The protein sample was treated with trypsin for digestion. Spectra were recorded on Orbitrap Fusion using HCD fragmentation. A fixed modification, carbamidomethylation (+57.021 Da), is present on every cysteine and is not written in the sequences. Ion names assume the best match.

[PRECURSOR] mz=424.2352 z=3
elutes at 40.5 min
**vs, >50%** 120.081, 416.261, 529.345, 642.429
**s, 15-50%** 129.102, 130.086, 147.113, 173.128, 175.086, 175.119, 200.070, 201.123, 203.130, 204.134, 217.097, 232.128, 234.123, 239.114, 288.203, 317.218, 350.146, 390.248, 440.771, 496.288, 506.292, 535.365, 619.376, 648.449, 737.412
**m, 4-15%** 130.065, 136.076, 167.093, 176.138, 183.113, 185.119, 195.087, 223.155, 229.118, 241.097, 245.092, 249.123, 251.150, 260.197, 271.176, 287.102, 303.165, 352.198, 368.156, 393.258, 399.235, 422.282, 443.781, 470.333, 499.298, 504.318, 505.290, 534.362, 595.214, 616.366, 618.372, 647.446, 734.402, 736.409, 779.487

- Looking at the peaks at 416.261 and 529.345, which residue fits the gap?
  The residue mass of leucine or isoleucine (L/I) is 113.084, which matches the gap of 113.084.

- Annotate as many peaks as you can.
  175.119 y1, 288.203 y2, 416.261 y3, 529.345 y4, 642.429 y5, 779.487 y6, 390.248 y6++, 440.771 y7++, 505.290 y8++, 271.176 y2-NH3, 399.235 y3-NH3, 496.288 y8-H2O++, 245.092 b2-NH3, 234.123 a2, 223.155 internal HI-CO, 239.114 internal TH, 251.150 internal HI, 350.146 internal ETH-H2O, 352.198 internal THI, 368.156 internal ETH, 120.081 imm F

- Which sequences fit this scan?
  1. NFETHILQIR, probability 99%

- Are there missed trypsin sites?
  No site was missed.

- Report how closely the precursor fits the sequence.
  theoretical_mz=424.2349; error=+0.6 ppm.